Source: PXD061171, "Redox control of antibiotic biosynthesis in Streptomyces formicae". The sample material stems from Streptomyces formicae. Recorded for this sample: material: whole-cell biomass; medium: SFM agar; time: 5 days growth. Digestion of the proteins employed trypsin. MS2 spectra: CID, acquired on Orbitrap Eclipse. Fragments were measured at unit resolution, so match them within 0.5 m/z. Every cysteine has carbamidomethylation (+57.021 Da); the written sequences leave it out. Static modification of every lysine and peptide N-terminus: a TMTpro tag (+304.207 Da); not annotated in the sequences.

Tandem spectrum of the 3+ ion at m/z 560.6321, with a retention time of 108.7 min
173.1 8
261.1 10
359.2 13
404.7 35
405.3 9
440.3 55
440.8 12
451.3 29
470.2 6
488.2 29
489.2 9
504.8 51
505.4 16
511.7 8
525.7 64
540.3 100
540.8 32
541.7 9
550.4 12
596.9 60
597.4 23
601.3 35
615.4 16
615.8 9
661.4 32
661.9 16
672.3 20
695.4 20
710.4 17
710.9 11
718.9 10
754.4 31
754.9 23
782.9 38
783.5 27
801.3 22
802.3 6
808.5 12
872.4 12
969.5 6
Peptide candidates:
#1 FATALAEALEDAGP, confident
Modifications: only the fixed ones | Elemental formula: C69[13C]7H119N15[15N]2O25 | Calculated monoisotopic mass: 1678.8739 Da | Intensity explained: 63% | Backbone bonds with an ion: 10 of 13 | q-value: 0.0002 | Source protein: Ferrichrome ABC transporter (KY5_7835, A0A291QN08) | Measured neutral mass: 1678.874 Da
Peak annotations: y_2 (173.1), y_4 (359.2), y_5 (488.2), y_6 (601.3), y_7 (672.3), y_8 (801.3), y_9 (872.4), b_4 (695.4), b_5 (808.5), b_5++ (404.7), b_6++ (440.3), b_7++ (504.8), b_8++ (540.3), b_9++ (596.9), b_10++ (661.4), b_11++ (718.9), b_12++ (754.4), b_13++ (782.9), y_5-H2O (470.2), y_5 iso1 (489.2), y_8 iso1 (802.3)